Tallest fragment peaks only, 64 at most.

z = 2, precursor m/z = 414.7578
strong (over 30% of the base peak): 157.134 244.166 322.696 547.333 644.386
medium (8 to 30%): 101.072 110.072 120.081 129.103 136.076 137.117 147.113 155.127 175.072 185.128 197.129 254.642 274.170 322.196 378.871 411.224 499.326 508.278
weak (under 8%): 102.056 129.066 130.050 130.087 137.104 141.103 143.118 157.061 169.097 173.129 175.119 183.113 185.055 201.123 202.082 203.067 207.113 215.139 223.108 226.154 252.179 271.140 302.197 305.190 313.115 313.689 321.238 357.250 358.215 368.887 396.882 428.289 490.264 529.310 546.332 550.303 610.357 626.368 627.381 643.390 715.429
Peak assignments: y4 at 508.28, y4^2 at 254.64, b2 at 185.13, b3 at 321.24, b5 at 547.33, b5^2 at 274.17, b6 at 644.39, b6^2 at 322.70, y4-H2O at 490.26, b6-H2O^2 at 313.69, a2 at 157.13, imm. E at 102.06
Best candidate: ALK(+8)EPPR(+10) (prob. 70%)
Measured neutral mass: 827.501 Da

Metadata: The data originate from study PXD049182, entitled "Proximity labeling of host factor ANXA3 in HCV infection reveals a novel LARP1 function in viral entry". Experimental condition: organism: Homo sapiens; hepatitis C virus; strain: Huh7.5; material: cell lysate streptavidin pull-down; extract: biotinylated proteins, streptavidin enrichment, in-gel trypsin digest. Enzyme used for proteolysis: trypsin. The fragmentation method was HCD, and the measurements were made on Q Exactive.